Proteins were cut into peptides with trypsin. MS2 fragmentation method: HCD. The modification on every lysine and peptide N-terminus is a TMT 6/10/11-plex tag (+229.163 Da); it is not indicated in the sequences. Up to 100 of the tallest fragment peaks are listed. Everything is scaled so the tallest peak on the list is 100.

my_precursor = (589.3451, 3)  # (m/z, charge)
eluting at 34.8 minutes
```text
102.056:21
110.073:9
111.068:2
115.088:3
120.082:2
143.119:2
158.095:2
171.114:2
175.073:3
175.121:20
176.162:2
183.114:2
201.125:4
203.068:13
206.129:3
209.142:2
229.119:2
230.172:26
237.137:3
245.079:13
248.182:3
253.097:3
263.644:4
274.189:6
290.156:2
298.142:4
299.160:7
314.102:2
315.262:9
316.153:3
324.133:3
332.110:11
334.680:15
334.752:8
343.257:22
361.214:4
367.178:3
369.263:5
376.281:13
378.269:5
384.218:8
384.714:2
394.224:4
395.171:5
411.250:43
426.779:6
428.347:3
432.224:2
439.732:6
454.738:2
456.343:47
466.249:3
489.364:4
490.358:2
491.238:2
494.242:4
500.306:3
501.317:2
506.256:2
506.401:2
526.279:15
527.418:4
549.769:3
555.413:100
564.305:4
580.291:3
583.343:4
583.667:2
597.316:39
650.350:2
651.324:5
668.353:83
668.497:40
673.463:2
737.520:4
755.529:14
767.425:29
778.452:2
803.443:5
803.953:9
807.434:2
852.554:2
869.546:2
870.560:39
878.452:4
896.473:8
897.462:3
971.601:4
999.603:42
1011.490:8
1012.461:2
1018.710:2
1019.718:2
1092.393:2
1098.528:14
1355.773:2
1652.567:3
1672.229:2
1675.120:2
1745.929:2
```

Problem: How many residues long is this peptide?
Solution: The peptide has 14 residues.

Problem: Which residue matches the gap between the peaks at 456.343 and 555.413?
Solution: The observed gap, 99.070, agrees with the residue mass of valine (V), 99.068.

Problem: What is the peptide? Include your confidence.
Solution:
1. IIVISDEVAADHVR [very high]

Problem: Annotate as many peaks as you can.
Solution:
- b3, 555.413
- y6, 668.353
- b2, 456.343
- y3, 411.250
- b7, 999.603
- b4, 668.497
- b6, 870.560
- y5, 597.316
- y7, 767.425
- intact tag, 230.172
- b1, 343.257
- E immonium, 102.056
- y1, 175.121
- y6 2+, 334.680
- y4, 526.279
- b5, 755.529
- y10, 1098.528
- internal SD, 203.068
- internal DE, 245.079
- internal SDE, 332.110
- H immonium, 110.073
- a1, 315.262
- y8, 896.473
- y9, 1011.490
- y7 2+, 384.218
- y5 2+, 299.160
- y2, 274.189
- y8-H2O 2+, 439.732
- y6-NH3, 651.324
- internal AADH, 395.171
- internal IS, 201.125
- y3-NH3, 394.224
- a3, 527.418
- a7, 971.601
- y8-H2O, 878.452
- b5-H2O, 737.520
- internal ISD-H2O, 298.142
- y4 2+, 263.644
- precursor-H2O 3+, 583.343
- y10 2+, 549.769
- y3 2+, 206.129
- y5-NH3, 580.291
- internal ADH, 324.133
- internal HV, 237.137
- a2, 428.347
- internal SD-CO, 175.073
- internal ISD, 316.153
- internal DH, 253.097
- b6-H2O, 852.554
- y6-H2O, 650.350
- internal IS-H2O, 183.114
- precursor-NH3 3+, 583.667
- internal SDE-H2O, 314.102
- y1-NH3, 158.095
- internal VA, 171.114
- y9 2+, 506.256
- internal VA-CO, 143.119
- b11, 1355.773
- internal HV-CO, 209.142
- y5-H2O 2+, 290.156
- internal EV, 229.119

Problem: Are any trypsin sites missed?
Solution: No missed sites.

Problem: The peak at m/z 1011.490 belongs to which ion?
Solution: The ion y9 accounts for m/z 1011.490: the last 9 residues (DEVAADHVR), charge 1+.

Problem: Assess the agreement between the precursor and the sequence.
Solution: Theoretical m/z 589.3385; mass error +11.2 ppm.

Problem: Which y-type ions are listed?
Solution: y1, y2, y3, y4, y5, y6, y7, y8, y9 and y10.